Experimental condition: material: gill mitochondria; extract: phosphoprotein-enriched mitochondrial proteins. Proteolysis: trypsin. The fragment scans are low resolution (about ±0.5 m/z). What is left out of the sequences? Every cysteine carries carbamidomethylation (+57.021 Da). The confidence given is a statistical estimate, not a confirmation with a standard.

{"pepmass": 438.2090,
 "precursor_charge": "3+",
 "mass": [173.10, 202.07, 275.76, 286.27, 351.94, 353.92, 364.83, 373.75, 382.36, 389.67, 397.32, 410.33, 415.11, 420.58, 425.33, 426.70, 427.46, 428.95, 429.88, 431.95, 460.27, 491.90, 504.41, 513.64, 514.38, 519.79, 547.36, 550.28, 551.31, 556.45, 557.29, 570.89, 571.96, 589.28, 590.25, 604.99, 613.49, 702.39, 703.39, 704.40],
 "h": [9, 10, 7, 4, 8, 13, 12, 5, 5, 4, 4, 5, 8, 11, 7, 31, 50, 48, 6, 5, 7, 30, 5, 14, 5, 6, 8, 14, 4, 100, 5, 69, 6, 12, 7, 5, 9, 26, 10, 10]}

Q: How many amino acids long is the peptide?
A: 10 residues in total.

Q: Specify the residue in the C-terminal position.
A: It is arginine (R).

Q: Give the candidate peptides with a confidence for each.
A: SNEEFRPFMR
Conf.: near certain

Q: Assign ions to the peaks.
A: 202.07 b2 | 275.76 y4^2+ | 353.92 y5^2+ | 382.36 b6^2+ | 427.46 y6^2+ | 460.27 b4 | 491.90 y7^2+ | 504.41 b8^2+ | 550.28 y4 | 551.31 y4 isotope | 556.45 y8^2+ | 589.28 b5-H2O | 613.49 y9^2+

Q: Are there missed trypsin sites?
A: The peptide contains none.